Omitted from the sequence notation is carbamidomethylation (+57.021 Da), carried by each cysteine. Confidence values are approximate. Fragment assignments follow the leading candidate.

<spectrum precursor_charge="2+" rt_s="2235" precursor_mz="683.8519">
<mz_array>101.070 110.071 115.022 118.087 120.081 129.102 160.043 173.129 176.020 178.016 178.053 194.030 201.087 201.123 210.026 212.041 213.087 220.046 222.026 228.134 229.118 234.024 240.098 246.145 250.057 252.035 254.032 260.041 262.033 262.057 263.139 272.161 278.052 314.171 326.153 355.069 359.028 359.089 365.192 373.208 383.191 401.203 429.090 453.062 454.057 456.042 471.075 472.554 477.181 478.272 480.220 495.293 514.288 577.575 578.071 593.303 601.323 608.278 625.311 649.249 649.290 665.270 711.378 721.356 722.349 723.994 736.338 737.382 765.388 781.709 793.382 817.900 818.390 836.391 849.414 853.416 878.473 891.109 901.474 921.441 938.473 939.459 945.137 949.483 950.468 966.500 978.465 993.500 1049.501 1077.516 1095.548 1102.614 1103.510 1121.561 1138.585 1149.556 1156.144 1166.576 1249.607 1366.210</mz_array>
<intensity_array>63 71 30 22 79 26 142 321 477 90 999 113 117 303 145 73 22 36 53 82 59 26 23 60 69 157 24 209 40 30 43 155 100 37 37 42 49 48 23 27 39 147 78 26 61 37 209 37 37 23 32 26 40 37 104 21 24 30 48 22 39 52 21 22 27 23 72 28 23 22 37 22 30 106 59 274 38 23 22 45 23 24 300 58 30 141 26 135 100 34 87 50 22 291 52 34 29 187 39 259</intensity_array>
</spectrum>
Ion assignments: 118.087: y1+ +V | 246.145: y2+ +Q | 853.416: y8+ | 966.500: y9+ +L | 1095.548: y10+ +E | 1166.576: y11+ +A | 201.123: b2+ +SL | 272.161: b3+ +A | 401.203: b4+ +E | 514.288: b5+ +L | 765.388: b8+ +GGH | 878.473: b9+ +L | 993.500: b10+ +D | 1121.561: b11+ +Q | 1249.607: b12+ +Q | 625.311: b12++ | 228.134: y2-H2O+ | 229.118: y2-NH3+ | 721.356: y6-H2O+ | 722.349: y6-NH3+ | 836.391: y8-NH3+ | 949.483: y9-NH3+ | 1149.556: y11-NH3+ | 173.129: a2+ | 373.208: a4+ | 314.171: int(LAE) | 365.192: int(LGGH) | 101.070: Imm-Q | 110.071: Imm-H
Rank 1: SLAELGGHLDQQV, 99%
Calculated mass: 1365.6888 Da
Error: +0.3 ppm
Share of listed intensity explained: 34%
Organism: Homo sapiens
Residues whose order the peaks leave open: S1-L2, G6-H8

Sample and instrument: Biological source: Homo sapiens. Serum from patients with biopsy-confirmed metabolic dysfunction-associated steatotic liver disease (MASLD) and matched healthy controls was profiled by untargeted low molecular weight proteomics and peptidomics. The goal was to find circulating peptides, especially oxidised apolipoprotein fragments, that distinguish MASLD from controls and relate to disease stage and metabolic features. Recorded for this sample: material: serum. Peptides analyzed as is, no protease digest. Note that the instrument was Q Exactive.